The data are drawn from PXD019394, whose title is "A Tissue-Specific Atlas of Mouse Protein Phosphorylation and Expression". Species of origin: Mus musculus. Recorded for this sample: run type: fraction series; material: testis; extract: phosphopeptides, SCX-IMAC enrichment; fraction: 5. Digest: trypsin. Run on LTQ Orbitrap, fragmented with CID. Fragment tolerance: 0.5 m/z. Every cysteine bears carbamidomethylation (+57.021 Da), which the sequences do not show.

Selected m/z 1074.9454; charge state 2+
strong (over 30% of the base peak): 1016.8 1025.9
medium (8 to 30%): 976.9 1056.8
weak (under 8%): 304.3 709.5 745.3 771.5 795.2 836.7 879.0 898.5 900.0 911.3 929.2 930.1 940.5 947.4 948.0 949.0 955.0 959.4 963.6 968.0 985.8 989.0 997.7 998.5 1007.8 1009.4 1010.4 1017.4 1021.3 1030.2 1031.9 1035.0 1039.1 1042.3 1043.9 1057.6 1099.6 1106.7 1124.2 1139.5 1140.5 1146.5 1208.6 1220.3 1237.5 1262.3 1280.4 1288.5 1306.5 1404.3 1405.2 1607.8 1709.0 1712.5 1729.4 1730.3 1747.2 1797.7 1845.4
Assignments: 745.3: b(8), 771.5: y(6), 947.4: y(16)++, 949.0: y(17)-H3PO4++, 989.0: y(17)-H2O++, 1009.4: y(8), 1010.4: y(8) isotope, 1025.9: precursor-H3PO4++, 1042.3: b(11)-H3PO4, 1139.5: y(10)-H3PO4, 1140.5: b(11), 1280.4: b(13)-H3PO4, 1306.5: y(11)-H3PO4, 1607.8: y(14)-H3PO4
Potential peptides:
1. GPTSTSVDS[+79.9663]IDGT[+79.9663]PVRDER | 65%
2. GPTSTS[+79.9663]VDSIDGT[+79.9663]PVRDER | 15%
3. GPTS[+79.9663]TSVDSIDGT[+79.9663]PVRDER | 10%
4. GPTST[+79.9663]SVDSIDGT[+79.9663]PVRDER | 5%
These differ only in where the modification sits.
Organism: Mus musculus; Measured neutral mass: 2147.876 Da